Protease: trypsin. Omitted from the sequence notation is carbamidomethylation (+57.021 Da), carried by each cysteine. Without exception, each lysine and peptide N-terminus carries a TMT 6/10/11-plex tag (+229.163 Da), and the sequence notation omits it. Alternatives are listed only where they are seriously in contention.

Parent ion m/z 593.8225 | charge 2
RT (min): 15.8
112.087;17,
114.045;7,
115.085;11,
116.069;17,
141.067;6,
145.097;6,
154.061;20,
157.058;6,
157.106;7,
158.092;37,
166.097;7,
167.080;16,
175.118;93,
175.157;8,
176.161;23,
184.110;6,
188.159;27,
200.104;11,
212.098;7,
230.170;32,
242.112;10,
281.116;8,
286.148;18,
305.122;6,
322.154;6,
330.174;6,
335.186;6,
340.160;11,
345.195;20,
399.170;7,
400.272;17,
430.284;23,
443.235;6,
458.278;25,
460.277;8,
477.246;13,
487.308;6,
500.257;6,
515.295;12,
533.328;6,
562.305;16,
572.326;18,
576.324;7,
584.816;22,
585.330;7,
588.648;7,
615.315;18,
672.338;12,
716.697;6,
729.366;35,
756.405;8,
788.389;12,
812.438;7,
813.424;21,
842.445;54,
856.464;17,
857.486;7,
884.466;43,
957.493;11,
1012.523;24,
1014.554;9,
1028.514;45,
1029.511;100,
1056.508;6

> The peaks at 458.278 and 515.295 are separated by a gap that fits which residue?
A difference of 57.017 is observed; it matches glycine (G), residue mass 57.021.

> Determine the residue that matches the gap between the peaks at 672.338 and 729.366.
The gap equals 57.028 and corresponds to glycine (G), which has a residue mass of 57.021.

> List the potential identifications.
DLGGPSGAQR [near certain, 99%]

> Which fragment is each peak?
immonium R-NH3 = 112.087 | y_1-H2O = 157.106 | y_1-NH3 = 158.092 | y_1 = 175.118 | int(AQ) = 200.104 | tag ion = 230.170 | int(GPS) = 242.112 | y_2-NH3 = 286.148 | b_1 = 345.195 | a_2 = 430.284 | b_2 = 458.278 | a_3 = 487.308 | y_5-H2O = 500.257 | b_3 = 515.295 | b_4 = 572.326 | p-H2O^2 = 584.816 | y_6 = 615.315 | y_7 = 672.338 | y_8 = 729.366 | b_6 = 756.405 | b_7 = 813.424 | y_9 = 842.445 | a_8 = 856.464 | b_8 = 884.466 | b_9 = 1012.523